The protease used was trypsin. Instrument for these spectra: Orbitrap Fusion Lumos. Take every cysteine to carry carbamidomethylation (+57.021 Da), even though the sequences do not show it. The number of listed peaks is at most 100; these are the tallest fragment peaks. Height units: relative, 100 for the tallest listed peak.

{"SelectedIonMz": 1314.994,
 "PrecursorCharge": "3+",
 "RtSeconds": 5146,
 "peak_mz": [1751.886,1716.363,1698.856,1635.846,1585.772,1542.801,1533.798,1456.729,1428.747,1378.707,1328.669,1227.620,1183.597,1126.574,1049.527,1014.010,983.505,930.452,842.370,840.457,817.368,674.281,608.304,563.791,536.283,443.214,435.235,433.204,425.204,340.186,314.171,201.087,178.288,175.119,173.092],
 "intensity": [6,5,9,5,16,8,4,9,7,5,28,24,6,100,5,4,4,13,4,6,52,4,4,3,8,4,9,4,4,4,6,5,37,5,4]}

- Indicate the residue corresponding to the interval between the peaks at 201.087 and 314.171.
  The residue mass of leucine or isoleucine (L/I) is 113.084, which matches the gap of 113.084.

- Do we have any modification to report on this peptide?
  No, nothing to report.

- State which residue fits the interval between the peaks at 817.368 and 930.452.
  The distance between the peaks is 113.084, which fits the residue mass of leucine or isoleucine (L/I), 113.084.

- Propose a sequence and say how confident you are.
  EALEACSVDLVALRQELEAFIEQTTPVLPASEEER
Posterior probability: 0.99

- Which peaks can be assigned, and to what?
  175.119 is y1 +R, 433.204 is y3 +EE, 817.368 is y7, 930.452 is y8 +L, 1126.574 is y10 +PV, 563.791 is y10++, 1227.620 is y11 +T, 1328.669 is y12 +T, 1456.729 is y13 +Q, 1585.772 is y14 +E, 1698.856 is y15 +I, 1378.707 is y24++, 201.087 is b2 +EA, 314.171 is b3 +L, 443.214 is b4 +E, 674.281 is b6 +AC, 1014.010 is b18++, 1049.527 is b19++ +A, 1533.798 is y27-NH3++, 425.204 is b4-H2O, 842.370 is b8-H2O, 173.092 is a2

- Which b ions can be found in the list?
  b2, b3, b4, b6, b18 and b19.

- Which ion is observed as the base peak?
  The ion at m/z 1126.574 is y10, corresponding to the last 10 residues (PVLPASEEER), charge 1+.